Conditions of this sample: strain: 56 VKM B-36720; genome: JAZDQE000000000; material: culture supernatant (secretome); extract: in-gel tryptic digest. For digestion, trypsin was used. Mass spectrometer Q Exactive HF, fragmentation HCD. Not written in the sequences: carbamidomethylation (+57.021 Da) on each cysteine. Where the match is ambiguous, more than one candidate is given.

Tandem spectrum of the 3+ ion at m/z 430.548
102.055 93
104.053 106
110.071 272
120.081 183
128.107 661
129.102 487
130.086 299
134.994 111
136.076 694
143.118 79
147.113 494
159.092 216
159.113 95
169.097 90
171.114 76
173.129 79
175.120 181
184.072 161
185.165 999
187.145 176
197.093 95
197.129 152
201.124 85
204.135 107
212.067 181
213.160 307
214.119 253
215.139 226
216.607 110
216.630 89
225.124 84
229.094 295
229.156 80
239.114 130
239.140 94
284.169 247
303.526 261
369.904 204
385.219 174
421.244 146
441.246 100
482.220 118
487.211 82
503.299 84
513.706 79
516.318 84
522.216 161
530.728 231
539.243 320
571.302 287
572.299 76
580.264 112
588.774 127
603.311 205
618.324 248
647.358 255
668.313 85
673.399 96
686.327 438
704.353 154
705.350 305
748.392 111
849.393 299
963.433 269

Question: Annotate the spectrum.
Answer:
110.071 → Imm-H
129.102 → y1-H2O
130.086 → y1-NH3
136.076 → Imm-Y
147.113 → y1
159.092 → Imm-W
185.165 → a2
213.160 → b2
214.119 → int(VN)
229.094 → int(NN)
239.114 → int(TH)
284.169 → y2
385.219 → y3
441.246 → b4
482.220 → y7++
530.728 → y8-NH3++
539.243 → y8++
571.302 → y4
580.264 → y9-NH3++
588.774 → y9++
668.313 → y5-H2O
686.327 → y5
849.393 → y6
963.433 → y7

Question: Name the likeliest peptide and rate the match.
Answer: IVNNYDWTHK
Conf.: 99%
Alternative assignments: -

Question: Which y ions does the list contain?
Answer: y1, y2, y3, y4, y5, y6, y7, y8 and y9.